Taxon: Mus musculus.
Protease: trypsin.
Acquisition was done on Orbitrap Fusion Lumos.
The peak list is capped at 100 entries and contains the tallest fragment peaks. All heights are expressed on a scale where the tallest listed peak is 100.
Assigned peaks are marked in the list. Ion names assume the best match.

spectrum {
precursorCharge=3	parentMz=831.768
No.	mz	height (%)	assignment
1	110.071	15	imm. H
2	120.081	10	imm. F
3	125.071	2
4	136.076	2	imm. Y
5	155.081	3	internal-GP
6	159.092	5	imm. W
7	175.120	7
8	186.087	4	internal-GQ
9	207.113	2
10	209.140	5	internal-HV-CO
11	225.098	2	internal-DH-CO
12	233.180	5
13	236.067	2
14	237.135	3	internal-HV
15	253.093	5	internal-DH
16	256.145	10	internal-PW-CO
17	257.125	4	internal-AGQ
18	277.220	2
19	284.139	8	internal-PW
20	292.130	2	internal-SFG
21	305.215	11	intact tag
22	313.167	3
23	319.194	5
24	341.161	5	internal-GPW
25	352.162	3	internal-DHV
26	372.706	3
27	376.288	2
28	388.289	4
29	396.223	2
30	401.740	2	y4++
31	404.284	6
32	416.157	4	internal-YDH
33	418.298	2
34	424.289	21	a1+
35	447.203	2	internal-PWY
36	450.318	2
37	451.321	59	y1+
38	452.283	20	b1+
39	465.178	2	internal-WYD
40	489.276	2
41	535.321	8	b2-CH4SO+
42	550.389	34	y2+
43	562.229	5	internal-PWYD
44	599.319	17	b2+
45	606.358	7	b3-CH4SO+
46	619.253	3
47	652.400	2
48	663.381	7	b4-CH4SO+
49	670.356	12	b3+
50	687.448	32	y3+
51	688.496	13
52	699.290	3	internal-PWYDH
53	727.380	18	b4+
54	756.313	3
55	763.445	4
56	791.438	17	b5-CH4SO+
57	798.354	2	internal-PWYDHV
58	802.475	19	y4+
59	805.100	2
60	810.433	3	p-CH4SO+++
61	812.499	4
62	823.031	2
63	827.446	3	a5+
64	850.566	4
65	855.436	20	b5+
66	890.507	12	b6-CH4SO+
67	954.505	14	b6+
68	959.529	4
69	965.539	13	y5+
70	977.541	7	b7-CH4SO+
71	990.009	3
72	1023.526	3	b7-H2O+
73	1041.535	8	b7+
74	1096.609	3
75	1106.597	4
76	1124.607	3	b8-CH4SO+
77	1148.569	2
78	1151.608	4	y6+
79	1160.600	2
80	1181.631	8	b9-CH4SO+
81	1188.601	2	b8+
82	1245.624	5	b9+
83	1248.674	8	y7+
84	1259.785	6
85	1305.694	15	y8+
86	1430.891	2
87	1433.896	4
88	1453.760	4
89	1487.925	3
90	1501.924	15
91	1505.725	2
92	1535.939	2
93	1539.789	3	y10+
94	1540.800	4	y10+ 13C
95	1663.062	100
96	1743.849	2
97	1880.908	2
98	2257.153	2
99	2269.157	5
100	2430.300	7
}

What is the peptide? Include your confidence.
[+304.2071]-FM[+15.9949]AGQVSFGPWYDHVK[+304.2071], 0.99

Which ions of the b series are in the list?
b1, b2, b3, b4, b5, b6, b7, b8 and b9.

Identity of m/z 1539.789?
m/z: 1539.789 | Ion: y10+ | Description: the last 10 residues (SFGPWYDHVK), charge 1+

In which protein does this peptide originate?
Sulfotransferase 1 family member D1 (Sult1d1, Q3UZZ6), residues 162 to 177.

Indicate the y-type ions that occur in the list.
y1, y2, y3, y4, y5, y6, y7, y8 and y10.